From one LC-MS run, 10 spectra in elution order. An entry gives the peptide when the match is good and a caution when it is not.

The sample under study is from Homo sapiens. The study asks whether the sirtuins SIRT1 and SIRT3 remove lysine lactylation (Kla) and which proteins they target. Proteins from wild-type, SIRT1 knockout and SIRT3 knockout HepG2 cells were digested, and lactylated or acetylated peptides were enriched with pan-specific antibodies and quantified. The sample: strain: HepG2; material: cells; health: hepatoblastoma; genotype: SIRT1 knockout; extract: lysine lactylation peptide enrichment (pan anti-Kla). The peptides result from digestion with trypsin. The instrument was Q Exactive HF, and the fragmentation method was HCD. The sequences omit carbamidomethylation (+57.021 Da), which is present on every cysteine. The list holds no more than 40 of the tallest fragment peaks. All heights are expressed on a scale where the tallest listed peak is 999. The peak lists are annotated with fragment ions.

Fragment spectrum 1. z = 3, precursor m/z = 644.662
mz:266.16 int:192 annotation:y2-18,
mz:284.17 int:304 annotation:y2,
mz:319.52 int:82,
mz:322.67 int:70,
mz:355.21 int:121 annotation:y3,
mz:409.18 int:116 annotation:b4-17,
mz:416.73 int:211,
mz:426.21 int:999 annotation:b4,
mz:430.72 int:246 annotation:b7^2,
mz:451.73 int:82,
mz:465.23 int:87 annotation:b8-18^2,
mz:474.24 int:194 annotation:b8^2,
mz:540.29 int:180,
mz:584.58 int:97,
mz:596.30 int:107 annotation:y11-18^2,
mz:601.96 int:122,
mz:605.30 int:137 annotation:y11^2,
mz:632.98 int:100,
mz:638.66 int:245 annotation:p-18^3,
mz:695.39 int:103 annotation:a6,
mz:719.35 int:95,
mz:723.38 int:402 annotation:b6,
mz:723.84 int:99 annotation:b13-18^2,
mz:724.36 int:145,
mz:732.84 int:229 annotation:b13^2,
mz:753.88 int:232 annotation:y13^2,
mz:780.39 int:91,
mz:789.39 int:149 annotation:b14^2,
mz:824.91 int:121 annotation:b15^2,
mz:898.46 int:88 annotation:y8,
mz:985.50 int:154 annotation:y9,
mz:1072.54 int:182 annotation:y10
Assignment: RPGDPK(+72.02)HSSQTSNLAHK (75%)
Neutral mass: 1930.964 Da

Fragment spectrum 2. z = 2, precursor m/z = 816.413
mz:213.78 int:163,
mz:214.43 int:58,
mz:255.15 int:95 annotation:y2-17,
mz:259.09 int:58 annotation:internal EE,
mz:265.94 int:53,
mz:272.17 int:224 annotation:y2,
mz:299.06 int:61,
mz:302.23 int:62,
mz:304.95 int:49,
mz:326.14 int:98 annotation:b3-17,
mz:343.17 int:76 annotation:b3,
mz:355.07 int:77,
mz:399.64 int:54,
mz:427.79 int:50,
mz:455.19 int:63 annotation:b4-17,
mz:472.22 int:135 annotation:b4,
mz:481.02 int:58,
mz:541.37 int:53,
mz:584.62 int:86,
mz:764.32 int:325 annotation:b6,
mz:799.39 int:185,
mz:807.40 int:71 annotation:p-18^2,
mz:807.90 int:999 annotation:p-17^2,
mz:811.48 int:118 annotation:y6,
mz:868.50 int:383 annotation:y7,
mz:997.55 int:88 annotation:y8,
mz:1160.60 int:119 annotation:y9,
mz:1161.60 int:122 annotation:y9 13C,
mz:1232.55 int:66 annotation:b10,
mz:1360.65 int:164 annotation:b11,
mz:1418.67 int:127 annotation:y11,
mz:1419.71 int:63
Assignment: GREEYEGPNK(+72.02)KPR (60%); alternatively GREEYEGPNKK(+72.02)PR (10%)
Same sequence; the site is what is uncertain.
Neutral mass: 1630.811 Da

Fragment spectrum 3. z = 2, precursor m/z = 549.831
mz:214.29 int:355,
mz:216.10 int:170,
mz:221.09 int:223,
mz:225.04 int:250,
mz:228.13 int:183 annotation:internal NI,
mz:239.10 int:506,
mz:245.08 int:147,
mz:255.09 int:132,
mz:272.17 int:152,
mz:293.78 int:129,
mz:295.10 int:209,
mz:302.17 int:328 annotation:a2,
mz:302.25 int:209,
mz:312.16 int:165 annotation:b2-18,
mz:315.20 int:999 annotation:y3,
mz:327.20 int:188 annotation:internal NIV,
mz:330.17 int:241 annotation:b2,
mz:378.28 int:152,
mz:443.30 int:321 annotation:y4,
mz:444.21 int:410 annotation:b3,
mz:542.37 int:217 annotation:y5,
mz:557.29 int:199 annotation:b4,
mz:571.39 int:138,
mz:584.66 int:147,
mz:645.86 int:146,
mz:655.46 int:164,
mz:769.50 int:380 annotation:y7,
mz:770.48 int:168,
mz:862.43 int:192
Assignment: K(+72.02)ENIVKPAK (90%)
Backbone bonds with an ion: 5 of 8 | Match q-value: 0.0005 | Neutral mass: 1097.647 Da

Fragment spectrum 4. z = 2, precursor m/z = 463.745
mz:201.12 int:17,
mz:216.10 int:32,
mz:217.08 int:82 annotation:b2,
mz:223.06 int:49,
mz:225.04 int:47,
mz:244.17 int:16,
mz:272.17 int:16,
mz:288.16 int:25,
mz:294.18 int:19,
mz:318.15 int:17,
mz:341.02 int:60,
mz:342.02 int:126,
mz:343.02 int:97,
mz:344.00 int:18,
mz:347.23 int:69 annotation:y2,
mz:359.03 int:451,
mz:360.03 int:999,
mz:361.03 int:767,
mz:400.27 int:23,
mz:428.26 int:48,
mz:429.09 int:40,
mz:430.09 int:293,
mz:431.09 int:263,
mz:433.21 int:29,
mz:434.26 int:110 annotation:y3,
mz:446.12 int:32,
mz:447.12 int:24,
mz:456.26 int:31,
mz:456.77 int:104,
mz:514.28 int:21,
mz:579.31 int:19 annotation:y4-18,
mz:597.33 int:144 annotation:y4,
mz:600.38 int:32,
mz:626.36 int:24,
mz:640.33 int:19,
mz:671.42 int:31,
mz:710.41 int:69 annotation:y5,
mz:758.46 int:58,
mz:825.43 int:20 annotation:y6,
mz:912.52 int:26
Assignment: TDIYSK(+72.02)K (35%)
Neutral mass: 925.475 Da

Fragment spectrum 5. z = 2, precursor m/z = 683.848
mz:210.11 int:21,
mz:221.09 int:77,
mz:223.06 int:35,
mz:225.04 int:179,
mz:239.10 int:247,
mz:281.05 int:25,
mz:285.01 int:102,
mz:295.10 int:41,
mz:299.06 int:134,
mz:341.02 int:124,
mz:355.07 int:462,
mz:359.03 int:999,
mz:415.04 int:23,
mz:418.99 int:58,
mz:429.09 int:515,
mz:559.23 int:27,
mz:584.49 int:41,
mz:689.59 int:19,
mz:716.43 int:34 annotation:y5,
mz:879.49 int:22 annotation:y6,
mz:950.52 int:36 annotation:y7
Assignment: SAEEAYKQQIK(+72.02) (25%); alternatively SAEEAYK(+72.02)QQIK (15%)
Same sequence; the site is what is uncertain.
Neutral mass: 1365.681 Da

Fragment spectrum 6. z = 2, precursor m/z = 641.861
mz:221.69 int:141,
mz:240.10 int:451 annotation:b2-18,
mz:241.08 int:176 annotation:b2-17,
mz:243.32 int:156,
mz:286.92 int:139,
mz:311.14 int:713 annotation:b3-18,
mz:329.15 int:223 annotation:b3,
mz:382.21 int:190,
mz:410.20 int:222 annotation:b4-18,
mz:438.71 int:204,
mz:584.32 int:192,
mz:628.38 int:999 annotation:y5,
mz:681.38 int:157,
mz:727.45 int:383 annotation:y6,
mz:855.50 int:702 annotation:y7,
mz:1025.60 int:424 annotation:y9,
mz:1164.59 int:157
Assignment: EQAVQVPVK(+72.02)GR (90%)
Backbone bonds with an ion: 5 of 10 | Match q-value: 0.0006 | Neutral mass: 1281.707 Da

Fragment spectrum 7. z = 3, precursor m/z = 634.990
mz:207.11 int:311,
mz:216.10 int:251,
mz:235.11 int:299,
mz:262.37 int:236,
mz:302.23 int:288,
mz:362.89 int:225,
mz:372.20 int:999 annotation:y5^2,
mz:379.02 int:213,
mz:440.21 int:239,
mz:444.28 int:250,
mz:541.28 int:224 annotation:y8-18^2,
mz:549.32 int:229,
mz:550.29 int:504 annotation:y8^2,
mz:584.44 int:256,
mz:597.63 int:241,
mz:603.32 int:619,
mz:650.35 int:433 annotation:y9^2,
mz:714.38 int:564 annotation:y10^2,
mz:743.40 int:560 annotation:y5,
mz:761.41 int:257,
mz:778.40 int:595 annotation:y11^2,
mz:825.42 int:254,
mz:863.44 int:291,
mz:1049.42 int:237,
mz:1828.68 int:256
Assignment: LSM(+15.99)QQK(+72.02)QLDWRPER (40%)
Neutral mass: 1901.948 Da

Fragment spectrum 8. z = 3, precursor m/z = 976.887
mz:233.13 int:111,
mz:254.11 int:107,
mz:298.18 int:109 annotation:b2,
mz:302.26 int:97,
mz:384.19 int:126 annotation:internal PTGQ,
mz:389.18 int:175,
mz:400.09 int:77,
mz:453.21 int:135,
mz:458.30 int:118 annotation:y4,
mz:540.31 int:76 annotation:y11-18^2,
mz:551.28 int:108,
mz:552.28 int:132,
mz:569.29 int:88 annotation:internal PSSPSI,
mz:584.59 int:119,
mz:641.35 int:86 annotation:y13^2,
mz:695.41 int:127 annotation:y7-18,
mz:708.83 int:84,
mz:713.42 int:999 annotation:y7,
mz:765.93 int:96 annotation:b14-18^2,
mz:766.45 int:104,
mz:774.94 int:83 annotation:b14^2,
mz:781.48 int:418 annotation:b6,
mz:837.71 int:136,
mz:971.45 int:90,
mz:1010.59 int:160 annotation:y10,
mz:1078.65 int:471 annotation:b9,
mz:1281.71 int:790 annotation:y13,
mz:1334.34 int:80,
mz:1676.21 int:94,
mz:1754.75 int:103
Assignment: K(+72.02)PKIEIPVTPTGQSVPSSPSIPGTPTLK (35%)
Neutral mass: 2927.639 Da

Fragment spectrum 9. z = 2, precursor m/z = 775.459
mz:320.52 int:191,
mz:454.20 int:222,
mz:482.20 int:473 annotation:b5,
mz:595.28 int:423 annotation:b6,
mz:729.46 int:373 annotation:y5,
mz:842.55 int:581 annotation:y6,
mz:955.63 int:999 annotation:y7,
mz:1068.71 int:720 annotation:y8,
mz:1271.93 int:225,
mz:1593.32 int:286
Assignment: SEAGHLLLQK(+72.02)LLR (40%)
Neutral mass: 1548.903 Da

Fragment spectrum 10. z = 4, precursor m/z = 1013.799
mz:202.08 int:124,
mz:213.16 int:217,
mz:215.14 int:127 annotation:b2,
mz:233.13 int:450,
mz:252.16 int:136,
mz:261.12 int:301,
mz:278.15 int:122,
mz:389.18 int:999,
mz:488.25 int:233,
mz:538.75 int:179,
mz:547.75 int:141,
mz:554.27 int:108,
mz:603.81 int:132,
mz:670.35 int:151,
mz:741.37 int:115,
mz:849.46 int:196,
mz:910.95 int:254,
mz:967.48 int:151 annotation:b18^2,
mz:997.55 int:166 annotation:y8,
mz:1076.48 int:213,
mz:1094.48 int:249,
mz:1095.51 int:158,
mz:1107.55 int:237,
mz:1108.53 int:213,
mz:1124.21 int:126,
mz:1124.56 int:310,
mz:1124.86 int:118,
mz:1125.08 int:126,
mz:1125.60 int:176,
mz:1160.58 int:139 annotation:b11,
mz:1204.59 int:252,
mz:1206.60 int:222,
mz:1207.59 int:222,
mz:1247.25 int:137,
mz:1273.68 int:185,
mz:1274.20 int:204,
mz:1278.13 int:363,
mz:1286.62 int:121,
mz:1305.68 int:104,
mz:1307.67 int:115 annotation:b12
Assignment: TLLPHDPTADVFVTPAEEKPIEIQWVKPEPKVDLK(+72.02) (25%); alternatively TLLPHDPTADVFVTPAEEKPIEIQWVKPEPK(+72.02)VDLK (10%)
Same sequence; the site is what is uncertain.
Neutral mass: 4051.167 Da